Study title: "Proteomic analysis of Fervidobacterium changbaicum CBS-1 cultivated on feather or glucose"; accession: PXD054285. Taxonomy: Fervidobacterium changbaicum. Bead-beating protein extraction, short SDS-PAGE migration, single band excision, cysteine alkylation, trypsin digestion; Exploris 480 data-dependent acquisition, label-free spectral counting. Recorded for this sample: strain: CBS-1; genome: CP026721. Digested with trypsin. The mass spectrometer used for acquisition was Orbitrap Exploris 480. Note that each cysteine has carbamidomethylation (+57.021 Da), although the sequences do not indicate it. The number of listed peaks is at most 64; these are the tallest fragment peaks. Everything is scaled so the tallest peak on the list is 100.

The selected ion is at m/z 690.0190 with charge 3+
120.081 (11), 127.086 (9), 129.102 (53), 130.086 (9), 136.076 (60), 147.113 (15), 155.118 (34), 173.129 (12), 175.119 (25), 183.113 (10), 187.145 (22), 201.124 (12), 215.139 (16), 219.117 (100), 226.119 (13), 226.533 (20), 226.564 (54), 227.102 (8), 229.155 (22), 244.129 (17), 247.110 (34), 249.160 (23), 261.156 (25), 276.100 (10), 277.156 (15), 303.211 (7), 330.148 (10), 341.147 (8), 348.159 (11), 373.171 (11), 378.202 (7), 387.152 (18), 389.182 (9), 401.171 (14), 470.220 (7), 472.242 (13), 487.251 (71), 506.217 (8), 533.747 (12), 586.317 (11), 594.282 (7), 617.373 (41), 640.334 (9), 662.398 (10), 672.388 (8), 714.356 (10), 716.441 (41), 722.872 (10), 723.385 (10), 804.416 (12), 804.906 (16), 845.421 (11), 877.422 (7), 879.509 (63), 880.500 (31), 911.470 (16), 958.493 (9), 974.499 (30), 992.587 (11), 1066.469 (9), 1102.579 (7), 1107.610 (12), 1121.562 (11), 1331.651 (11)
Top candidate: M(ox)VTIYINDKPYQVPENK, probability 99%
Error: +0.2 ppm; Explained intensity: 45%; Bond coverage: 11 of 16; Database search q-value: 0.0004; Protein: 4Fe-4S dicluster domain-containing protein (CBS1_09600, A0ABX5QU33); Position in protein: 1-17; Organism: Fervidobacterium changbaicum; Precursor neutral mass: 2067.035 Da
Identified fragments: 129.102 y1-H2O+ | 130.086 y1-NH3+ | 136.076 imm(Y) | 147.113 y1+ | 183.113 b2-CH4SO+ | 219.117 a2+ | 244.129 y4++ | 247.110 b2+ | 261.156 y2+ | 330.148 b3-H2O+ | 341.147 internal PEN | 348.159 b3+ | 373.171 y3-NH3+ | 378.202 internal TIY | 389.182 internal PYQ | 470.220 y4-NH3+ | 487.251 y4+ | 586.317 y5+ | 714.356 y12-NH3++ | 722.872 y12++ | 804.416 y13++ | 911.470 y15++ | 974.499 y8+ | 1102.579 y9+ | 1331.651 y11+